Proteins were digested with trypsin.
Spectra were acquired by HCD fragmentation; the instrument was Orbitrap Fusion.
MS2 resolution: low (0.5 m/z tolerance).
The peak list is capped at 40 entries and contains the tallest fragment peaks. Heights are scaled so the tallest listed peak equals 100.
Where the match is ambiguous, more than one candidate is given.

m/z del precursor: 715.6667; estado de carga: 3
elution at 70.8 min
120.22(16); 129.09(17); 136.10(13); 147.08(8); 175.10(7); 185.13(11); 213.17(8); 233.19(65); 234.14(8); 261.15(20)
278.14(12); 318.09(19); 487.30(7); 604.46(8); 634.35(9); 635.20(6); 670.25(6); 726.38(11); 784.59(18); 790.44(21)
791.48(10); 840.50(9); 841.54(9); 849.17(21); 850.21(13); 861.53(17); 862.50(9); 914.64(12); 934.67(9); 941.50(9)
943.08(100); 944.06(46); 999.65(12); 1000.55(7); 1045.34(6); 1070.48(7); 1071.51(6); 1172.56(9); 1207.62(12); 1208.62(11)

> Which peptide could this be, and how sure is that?
FLGMESCGIHETTFNSIMK
Reliability: secure, 99%

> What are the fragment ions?
147.08 = y1 +K | 278.14 = y2 +M | 840.50 = y7 | 941.50 = y8 +T | 1070.48 = y9 +E | 1207.62 = y10 +H | 604.46 = y10 2+ | 784.59 = y14 2+ | 849.17 = y15 2+ +E | 914.64 = y16 2+ +M | 943.08 = y17 2+ +G | 999.65 = y18 2+ +L | 261.15 = b2 +FL | 318.09 = b3 +G | 934.67 = b17 2+ | 129.09 = y1-H2O | 233.19 = a2 | 120.22 = immonium F | 1071.51 = y9 isotope | 1208.62 = y10 isotope

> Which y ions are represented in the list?
y1, y2, y7, y8, y9, y10, y14, y15, y16, y17 and y18.

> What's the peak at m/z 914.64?
m/z 914.64 is labelled y16 2+, which refers to the last 16 residues (MESCGIHETTFNSIMK), charge 2+.

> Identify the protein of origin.
Actin, cytoplasmic 2 (Actg1, P63260), residues 266 to 284; it is shared, with other genes numbering 1.

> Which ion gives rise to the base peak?
m/z 943.08: y17 2+, the last 17 residues (GMESCGIHETTFNSIMK), charge 2+.